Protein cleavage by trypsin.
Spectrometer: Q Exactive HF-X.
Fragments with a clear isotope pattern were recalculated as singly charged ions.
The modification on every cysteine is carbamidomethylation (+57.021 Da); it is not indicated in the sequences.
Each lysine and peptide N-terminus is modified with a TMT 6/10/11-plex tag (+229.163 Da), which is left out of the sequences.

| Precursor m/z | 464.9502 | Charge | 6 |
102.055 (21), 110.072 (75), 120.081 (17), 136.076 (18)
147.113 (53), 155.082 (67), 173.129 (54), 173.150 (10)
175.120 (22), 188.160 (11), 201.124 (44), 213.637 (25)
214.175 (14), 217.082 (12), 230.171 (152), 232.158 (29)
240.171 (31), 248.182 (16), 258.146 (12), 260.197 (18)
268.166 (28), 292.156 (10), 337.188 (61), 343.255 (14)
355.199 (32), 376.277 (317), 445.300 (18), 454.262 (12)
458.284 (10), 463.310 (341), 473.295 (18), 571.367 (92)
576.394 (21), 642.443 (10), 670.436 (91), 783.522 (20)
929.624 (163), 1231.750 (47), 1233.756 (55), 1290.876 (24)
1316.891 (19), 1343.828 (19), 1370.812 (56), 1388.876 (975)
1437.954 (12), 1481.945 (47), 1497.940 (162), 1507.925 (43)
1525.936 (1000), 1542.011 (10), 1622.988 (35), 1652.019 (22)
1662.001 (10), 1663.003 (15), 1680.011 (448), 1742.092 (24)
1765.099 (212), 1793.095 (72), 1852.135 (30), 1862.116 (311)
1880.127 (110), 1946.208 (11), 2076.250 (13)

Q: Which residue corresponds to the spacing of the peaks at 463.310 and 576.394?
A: The residue matching the gap of 113.084 is leucine or isoleucine (L/I), residue mass 113.084.

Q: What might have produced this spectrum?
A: EKIKSDHPGISITDLSK (confidence 99%)

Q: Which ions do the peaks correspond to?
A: E immonium 102.055, H immonium 110.072, int(PG) 155.082, int(IS-28) 173.129, int(IS) 201.124, int(TD) 217.082, cleaved tag 230.171, y2(2+) 232.158, int(GIS) 258.146, int(PGI) 268.166, int(PGIS) 355.199, y1 376.277, y2-18 445.300, y2 463.310, y3 576.394, b6 1388.876, a7 1497.940, b7-18 1507.925, b7 1525.936, b8 1622.988, a9 1652.019, b9-18 1662.001, b9-18 13C 1663.003, b9 1680.011, a10 1765.099, b10 1793.095, a11 1852.135, b11-18 1862.116, b11 1880.127, b13-18 2076.250

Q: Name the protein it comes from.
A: FACT complex subunit SSRP1 (SSRP1, Q08945), residues 563 to 579.

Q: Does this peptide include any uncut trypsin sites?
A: 2, namely after K2 and K4.